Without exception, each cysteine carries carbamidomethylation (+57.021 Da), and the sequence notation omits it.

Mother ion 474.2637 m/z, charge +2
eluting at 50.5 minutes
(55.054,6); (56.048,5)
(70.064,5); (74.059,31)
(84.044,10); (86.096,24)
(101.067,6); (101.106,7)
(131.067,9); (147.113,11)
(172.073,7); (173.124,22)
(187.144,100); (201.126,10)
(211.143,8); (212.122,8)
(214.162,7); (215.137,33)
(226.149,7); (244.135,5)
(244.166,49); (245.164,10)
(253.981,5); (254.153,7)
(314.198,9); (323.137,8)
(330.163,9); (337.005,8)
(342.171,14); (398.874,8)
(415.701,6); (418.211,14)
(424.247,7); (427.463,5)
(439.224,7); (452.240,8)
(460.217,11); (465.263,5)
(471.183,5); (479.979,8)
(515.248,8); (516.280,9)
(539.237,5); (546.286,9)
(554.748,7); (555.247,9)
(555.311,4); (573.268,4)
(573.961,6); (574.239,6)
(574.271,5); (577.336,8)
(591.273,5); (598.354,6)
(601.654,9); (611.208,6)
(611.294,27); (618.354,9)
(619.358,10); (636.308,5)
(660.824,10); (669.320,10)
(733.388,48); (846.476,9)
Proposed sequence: TLDNFIPK, very high
Formula: C44H70N10O13
Monoisotopic mass: 946.5124 Da
Mass error: +0.5 ppm
Explained intensity: 47%
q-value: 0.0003
Order taken from the database: N4-F5
Annotated peaks:
- a2, 187.144
- y2, 244.166
- y6, 733.388
- b2, 215.137
- a1, 74.059
- L/I immonium, 86.096
- y1, 147.113
- b3, 330.163
- y5, 618.354
- y7, 846.476
- internal-IP, 211.143
- K immonium, 101.106
- P immonium, 70.064
- b5, 591.273
- p-H2O^2+, 465.263
- b5-H2O, 573.268

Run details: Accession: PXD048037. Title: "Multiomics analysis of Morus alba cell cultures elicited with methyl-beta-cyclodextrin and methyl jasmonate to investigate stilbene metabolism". Species: Morus alba. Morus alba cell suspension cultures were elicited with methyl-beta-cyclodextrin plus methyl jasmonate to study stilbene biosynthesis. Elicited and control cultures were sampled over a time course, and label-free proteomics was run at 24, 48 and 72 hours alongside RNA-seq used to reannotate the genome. Peptides were generated by digestion with trypsin. The spectra come from 6550 iFunnel Q-TOF LC/MS, and fragmentation was by CID.